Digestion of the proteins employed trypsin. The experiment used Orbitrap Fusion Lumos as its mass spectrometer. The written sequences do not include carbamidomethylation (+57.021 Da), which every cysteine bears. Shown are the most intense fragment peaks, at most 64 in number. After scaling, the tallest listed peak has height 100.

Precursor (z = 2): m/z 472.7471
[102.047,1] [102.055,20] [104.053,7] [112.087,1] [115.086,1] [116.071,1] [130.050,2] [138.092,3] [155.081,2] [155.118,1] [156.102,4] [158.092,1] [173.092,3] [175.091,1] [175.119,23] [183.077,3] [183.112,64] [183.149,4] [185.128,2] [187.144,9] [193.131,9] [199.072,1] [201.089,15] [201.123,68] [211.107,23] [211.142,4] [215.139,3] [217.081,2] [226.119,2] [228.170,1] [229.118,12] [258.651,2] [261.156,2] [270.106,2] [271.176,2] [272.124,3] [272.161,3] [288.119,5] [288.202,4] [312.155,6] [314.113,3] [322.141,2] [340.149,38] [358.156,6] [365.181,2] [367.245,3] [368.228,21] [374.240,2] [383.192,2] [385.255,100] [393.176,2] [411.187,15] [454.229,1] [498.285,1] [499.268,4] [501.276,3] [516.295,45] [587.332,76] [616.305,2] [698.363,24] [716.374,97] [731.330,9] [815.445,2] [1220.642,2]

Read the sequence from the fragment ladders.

Precursor (2+) at m/z 472.7471: neutral mass 943.480 Da.

y series, read from the C-terminus, starting from water plus a proton (19.018):
y1 175.119: +156.101 = R
y2 288.202: +113.083 = L/I
y3 385.255: +97.053 = P
y4 516.295: +131.040 = M
y5 587.332: +71.037 = A
y6 716.374: +129.042 = E
y7 815.445: +99.071 = V
End of the y ladder to MH+: 129.04 = E

The b-ion series, read from the N-terminus, with a start of 1.007 (one proton):
b2 229.118: +228.111 = a gap that may be D + L/I, or E + V, or M + P (this step gives no order)
b3 358.156: +129.038 = E

We match the spectrum to EVEAMPLR, calculated mass 943.480 Da. The masses do not tell L from I, so that choice is not read from the ladders.

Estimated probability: 0.99
Fragment assignments:
  102.06 a(1)
  104.05 imm. M
  112.09 imm. R-17
  158.09 y(1)-17
  175.12 y(1)
  183.15 internal PL-28
  201.12 a(2)
  211.11 b(2)-18
  211.14 internal PL
  229.12 b(2)
  258.65 y(4)^2+
  271.18 y(2)-17
  288.20 y(2)
  340.15 b(3)-18
  358.16 b(3)
  367.25 y(3)-18
  368.23 y(3)-17
  385.26 y(3)
  411.19 b(4)-18
  498.29 y(4)-18
  499.27 y(4)-17
  516.30 y(4)
  587.33 y(5)
  698.36 y(6)-18
  716.37 y(6)
  815.45 y(7)